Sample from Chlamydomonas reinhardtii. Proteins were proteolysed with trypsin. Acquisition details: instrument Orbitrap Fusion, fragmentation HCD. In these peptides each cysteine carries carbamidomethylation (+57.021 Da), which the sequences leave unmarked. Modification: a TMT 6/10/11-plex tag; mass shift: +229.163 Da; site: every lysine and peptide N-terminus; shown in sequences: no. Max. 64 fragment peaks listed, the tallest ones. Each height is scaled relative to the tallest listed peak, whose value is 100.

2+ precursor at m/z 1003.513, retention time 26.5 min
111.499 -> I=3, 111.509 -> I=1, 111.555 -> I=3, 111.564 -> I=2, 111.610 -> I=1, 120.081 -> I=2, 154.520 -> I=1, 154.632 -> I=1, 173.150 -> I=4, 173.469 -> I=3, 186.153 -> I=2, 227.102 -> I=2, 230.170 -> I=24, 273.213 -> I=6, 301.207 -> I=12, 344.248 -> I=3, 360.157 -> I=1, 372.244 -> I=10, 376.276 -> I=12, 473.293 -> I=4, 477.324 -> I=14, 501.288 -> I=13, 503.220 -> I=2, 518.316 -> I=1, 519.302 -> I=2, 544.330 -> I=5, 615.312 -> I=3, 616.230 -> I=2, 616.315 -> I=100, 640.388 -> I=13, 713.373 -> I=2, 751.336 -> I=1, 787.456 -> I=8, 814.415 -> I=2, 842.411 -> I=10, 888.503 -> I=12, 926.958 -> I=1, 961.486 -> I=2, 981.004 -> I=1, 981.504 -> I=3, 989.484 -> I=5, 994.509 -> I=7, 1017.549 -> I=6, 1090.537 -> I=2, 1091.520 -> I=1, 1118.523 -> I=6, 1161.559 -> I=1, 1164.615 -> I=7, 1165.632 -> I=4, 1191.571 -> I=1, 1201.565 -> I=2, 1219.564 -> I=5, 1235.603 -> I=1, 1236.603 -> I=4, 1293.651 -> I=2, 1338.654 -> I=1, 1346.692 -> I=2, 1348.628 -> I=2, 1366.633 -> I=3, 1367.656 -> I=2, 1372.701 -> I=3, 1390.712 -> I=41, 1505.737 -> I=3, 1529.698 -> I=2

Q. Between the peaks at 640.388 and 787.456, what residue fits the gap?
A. Observed 147.068, residue mass 147.068, matched to phenylalanine (F).

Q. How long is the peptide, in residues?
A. A total of 13 residues.

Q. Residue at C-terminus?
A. Lysine, K.

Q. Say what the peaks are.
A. F immonium = 120.081 | int. PE = 227.102 | intact tag = 230.170 | a1 = 273.213 | b1 = 301.207 | a2 = 344.248 | b2 = 372.244 | y1 = 376.276 | a3 = 473.293 | y2 = 477.324 | b3 = 501.288 | b4 = 616.315 | y3 = 640.388 | b5 = 713.373 | y4 = 787.456 | a6 = 814.415 | b6 = 842.411 | y5 = 888.503 | a7 = 961.486 | b7 = 989.484 | prec-H2O++ = 994.509 | y6 = 1017.549 | b8 = 1118.523 | y7 = 1164.615 | a9 = 1191.571 | b9-H2O = 1201.565 | b9 = 1219.564 | y8 = 1293.651 | b10-H2O = 1348.628 | b10 = 1366.633 | y9-H2O = 1372.701 | y9 = 1390.712 | y10 = 1505.737 | b11 = 1529.698

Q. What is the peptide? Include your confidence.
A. AAEDPEFETFYTK
Assignment confidence: very high

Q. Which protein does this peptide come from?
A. Photosystem II D2 protein (psbD, P06007), residues 305 to 317.

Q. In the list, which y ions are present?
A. y1, y2, y3, y4, y5, y6, y7, y8, y9 and y10.